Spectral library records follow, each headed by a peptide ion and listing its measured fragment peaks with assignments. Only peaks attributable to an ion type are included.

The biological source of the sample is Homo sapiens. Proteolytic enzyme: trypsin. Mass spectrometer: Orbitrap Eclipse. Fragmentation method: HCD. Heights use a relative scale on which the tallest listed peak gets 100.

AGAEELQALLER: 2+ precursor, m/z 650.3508
971.557 -- 98 [y8]; 842.512 -- 100 [y7]; 729.423 -- 82 [y6]; 601.364 -- 64 [y5]; 530.330 -- 35 [y4]
417.246 -- 30 [y3]; 200.103 -- 36 [b3]; 175.118 -- 33 [y1]; 129.066 -- 31 [b2]
Certainty: firm

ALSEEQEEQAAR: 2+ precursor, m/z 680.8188
1176.514 -- 100 [y10]; 1159.500 -- 8 [y10-NH3]; 1158.516 -- 8 [y10-H2O]; 1089.477 -- 32 [y9]; 1071.475 -- 8 [y9-H2O]
960.440 -- 58 [y8]; 942.412 -- 12 [y8-H2O]; 831.400 -- 59 [y7]; 814.372 -- 17 [y7-NH3]; 813.382 -- 12 [y7-H2O]
703.334 -- 43 [y6]; 574.291 -- 29 [y5]; 445.251 -- 14 [y4]; 387.151 -- 5 [int EEQ]; 383.194 -- 6 [b4-H2O]
369.139 -- 6 [int EEQ-H2O]; 346.124 -- 8 [int SEE]; 328.112 -- 6 [int SEE-H2O]; 317.193 -- 15 [y3]; 272.160 -- 13 [b3]
254.148 -- 11 [b3-H2O]; 246.155 -- 11 [y2]; 244.167 -- 7 [a3]; 185.128 -- 36 [b2]; 175.119 -- 7 [y1]
157.133 -- 67 [a2]
Certainty: firm

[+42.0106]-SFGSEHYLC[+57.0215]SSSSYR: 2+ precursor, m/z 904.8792
1388.585 -- 19 [y11]; 1259.554 -- 51 [y10]; 1122.478 -- 99 [y9]; 959.423 -- 100 [y8]; 895.873 -- 24 [prec-H2O++]
850.331 -- 45 [b7]; 846.344 -- 70 [y7]; 694.790 -- 22 [y11++]; 687.275 -- 65 [b6]; 686.300 -- 31 [y6]
630.273 -- 48 [y10++]; 334.139 -- 23 [b3]; 175.119 -- 31 [y1]; 120.080 -- 19 [imm(F)]
Certainty: firm